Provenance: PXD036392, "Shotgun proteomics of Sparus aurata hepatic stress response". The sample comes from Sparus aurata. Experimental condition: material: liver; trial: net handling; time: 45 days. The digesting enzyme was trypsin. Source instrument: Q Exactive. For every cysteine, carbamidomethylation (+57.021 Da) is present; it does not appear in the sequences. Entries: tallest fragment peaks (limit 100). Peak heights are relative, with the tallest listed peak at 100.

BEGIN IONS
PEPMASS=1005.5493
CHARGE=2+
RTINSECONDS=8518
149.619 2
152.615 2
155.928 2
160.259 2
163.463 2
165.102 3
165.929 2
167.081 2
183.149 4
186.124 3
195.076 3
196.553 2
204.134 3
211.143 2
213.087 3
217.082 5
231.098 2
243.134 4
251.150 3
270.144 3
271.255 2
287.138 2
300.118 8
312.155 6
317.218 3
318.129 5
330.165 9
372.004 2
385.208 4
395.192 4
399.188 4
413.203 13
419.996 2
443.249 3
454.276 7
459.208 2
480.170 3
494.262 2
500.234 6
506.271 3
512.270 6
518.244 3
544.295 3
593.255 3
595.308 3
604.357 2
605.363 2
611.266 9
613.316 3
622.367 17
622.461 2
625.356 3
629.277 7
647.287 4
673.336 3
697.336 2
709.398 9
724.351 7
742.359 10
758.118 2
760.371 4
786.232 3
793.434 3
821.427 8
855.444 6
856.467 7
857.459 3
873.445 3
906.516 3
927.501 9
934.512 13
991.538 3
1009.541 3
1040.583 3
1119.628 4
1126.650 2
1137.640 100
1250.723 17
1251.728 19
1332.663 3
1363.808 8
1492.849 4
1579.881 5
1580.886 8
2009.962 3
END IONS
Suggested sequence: ETSLSELLPLAFSPAHLGK
Confidence: 99%
Mass error: +0.4 ppm; Matched intensity: 68%; Backbone bonds with an ion: 15 of 18; Source protein: Cytidine deaminase (zgc:103586, A0A671UIU3)
Annotation: 183.149 LP-28 internal, 186.124 y2-18, 204.134 y2, 211.143 LP internal, 213.087 b2-18, 217.082 SE internal, 231.098 b2, 243.134 EL internal, 251.150 HL internal, 300.118 b3-18, 312.155 LSE-18 internal, 317.218 y3, 318.129 b3, 330.165 LSE internal, 413.203 b4-18, 443.249 LSEL internal, 454.276 y4, 500.234 b5-18, 518.244 b5, 622.367 y6, 629.277 b6-18, 647.287 b6, 709.398 y7, 742.359 b7-18, 760.371 b7, 855.444 b8-18, 856.467 y8, 927.501 y9, 1040.583 y10, 1119.628 y11-18, 1137.640 y11, 1250.723 y12, 1251.728 y12 isotope, 1363.808 y13, 1492.849 y14, 1579.881 y15, 1580.886 y15 isotope